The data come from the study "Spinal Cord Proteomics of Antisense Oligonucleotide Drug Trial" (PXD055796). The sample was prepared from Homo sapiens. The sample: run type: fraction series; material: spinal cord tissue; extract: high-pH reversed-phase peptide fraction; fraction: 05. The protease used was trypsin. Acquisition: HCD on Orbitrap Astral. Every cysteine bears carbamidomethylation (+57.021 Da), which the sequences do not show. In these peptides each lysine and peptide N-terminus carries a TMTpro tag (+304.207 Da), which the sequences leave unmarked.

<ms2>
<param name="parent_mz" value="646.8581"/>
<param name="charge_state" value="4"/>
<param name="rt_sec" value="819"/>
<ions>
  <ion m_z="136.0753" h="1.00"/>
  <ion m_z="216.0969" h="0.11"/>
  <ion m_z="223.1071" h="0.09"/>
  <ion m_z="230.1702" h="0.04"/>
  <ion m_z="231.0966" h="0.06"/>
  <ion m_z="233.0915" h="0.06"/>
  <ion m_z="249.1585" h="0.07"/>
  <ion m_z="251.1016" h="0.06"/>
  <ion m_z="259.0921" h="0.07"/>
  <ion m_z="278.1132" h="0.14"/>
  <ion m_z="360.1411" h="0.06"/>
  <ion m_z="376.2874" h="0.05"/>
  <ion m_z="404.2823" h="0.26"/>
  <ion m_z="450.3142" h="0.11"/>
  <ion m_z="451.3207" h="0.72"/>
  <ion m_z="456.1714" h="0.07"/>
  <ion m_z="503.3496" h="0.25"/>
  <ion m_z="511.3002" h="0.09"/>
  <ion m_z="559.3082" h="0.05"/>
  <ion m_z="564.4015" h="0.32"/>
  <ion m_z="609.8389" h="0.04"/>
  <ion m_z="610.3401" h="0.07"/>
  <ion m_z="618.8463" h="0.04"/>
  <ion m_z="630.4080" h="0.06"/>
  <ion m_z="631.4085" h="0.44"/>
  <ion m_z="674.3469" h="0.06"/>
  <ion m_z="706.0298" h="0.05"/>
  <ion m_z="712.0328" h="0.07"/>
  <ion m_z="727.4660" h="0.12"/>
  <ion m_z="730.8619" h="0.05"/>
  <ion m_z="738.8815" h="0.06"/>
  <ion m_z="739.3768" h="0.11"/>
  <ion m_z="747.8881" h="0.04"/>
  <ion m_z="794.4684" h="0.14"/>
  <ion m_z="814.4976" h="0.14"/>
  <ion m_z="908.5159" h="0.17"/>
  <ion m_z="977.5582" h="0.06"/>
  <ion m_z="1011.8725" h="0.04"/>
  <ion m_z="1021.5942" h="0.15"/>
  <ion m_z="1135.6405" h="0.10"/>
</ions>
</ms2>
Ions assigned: {"y1": 451.3207, "y2": 564.4015, "y3": 727.4660, "y4": 814.4976, "y5": 977.5582, "y7²⁺": 610.3401, "b1": 404.2823, "b2": 503.3496, "b3": 631.4085, "b4": 794.4684, "b5": 908.5159, "b6": 1021.5942, "b7": 1135.6405, "a1": 376.2874, "int NT": 216.0969, "int YS-CO": 223.1071, "int TE": 231.0966, "int YS-H2O": 233.0915, "int YS": 251.1016, "int EE": 259.0921, "int YN": 278.1132, "int TEE": 360.1411, "imm. Y": 136.0753}
Interpretation: VVQYNINTEELYSYLK
Estimated confidence: 99%
Elemental formula: C107[13C]14H188N22[15N]4O35; Monoisotopic mass: 2583.4082 Da; Share of listed intensity explained: 81%; Backbone bonds with an ion: 13 of 15; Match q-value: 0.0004